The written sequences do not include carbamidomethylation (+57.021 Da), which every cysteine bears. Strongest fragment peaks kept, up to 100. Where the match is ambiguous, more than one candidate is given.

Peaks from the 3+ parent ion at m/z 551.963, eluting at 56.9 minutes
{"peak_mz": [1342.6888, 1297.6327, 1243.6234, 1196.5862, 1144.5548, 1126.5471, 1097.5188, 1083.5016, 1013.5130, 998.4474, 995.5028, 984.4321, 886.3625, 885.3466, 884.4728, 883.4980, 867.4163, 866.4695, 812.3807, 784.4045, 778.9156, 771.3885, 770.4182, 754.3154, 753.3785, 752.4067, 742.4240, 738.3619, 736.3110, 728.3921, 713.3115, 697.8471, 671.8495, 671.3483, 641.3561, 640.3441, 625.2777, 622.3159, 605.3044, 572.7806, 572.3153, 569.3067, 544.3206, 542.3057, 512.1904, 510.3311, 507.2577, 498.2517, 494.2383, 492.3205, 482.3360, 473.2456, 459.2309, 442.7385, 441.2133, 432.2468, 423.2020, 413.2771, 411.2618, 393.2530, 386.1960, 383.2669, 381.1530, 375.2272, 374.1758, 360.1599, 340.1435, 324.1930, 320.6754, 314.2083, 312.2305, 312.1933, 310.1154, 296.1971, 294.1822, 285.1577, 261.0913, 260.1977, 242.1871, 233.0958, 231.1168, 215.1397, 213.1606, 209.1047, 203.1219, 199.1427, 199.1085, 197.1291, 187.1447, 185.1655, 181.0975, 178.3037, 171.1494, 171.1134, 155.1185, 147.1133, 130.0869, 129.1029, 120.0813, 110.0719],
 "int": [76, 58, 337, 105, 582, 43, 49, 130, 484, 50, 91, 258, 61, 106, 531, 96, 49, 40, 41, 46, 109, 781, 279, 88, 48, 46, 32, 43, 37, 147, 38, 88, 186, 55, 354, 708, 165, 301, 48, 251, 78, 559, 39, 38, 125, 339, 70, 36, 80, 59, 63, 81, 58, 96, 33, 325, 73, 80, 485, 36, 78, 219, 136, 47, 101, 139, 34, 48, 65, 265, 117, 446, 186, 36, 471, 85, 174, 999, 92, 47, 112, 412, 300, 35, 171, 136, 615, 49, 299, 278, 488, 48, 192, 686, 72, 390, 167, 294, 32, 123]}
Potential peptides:
1) PTLVVMELMAHGDLK (prob. 0.99)
PTMs: none | Chemical formula: C73H124N18O21S2 | Backbone bonds with an ion: 14 of 14 | Species: Homo sapiens | Specificity: one end was not made by the enzyme | Order not shown by the fragments: none
What each peak is: 260.20 y2, 771.39 y7, 640.34 y6, 171.11 a2, 199.11 b2, 1144.55 y10, 569.31 y5, 884.47 y8, 181.10 b2-H2O, 411.26 b4, 1013.51 y9, 294.18 b3-H2O, 312.19 b3, 215.14 internal TL, 147.11 y1, 510.33 b5, 1243.62 y11, 432.25 y4, 622.32 y11++, 213.16 internal LV, 187.14 internal TL-CO, 129.10 y1-H2O, 770.42 b7, 185.17 internal LV-CO, 314.21 internal TLV, 572.78 y10++, 383.27 a4, 671.85 y12++, 310.12 internal HGD, 261.09 internal ME, 203.12 internal VM-CO, 130.09 y1-NH3, 728.39 y13++, 360.16 internal VME, 381.15 internal AHGD, 110.07 imm H, 312.23 internal LVV, 231.12 internal VM, 778.92 y14++, 374.18 internal MEL, 442.74 y8++, 883.50 b8, 242.19 y2-H2O, 995.50 y9-H2O, 697.85 b13++, 285.16 y5++, 473.25 internal VMEL, 413.28 internal TLVV, 386.20 y7++, 1342.69 y12, 423.20 internal HGDL, 507.26 y9++, 320.68 y6++, 482.34 a5, 492.32 b5-H2O, 459.23 internal VVME, 197.13 internal TL-H2O, 753.38 y7-H2O, 375.23 y3, 233.10 internal ME-CO, 752.41 b7-H2O, 1126.55 y10-H2O, 498.25 y9-H2O++, 296.20 internal TLV-H2O, 393.25 b4-H2O, 209.10 internal AH, 340.14 internal MAH, 742.42 a7

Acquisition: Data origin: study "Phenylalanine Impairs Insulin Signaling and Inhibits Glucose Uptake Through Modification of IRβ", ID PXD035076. The specimen is from Homo sapiens. The study asks whether phenylalanine impairs insulin signalling by modifying the insulin receptor. FLAG-tagged insulin receptor was expressed in HepG2 cells grown without or with methyl-phenylalanine, immunoprecipitated and analysed by LC-MS/MS to detect phenylalanylation of lysine 1057/1079 of the receptor beta chain. Recorded for this sample: strain: HepG2; material: cells; genotype: ectopic expression of FLAG-tagged insulin receptor; extract: anti-FLAG immunoprecipitation of insulin receptor, on-bead trypsin digest. Proteolytic enzyme: trypsin. Acquisition details: instrument Orbitrap Fusion Lumos, fragmentation HCD.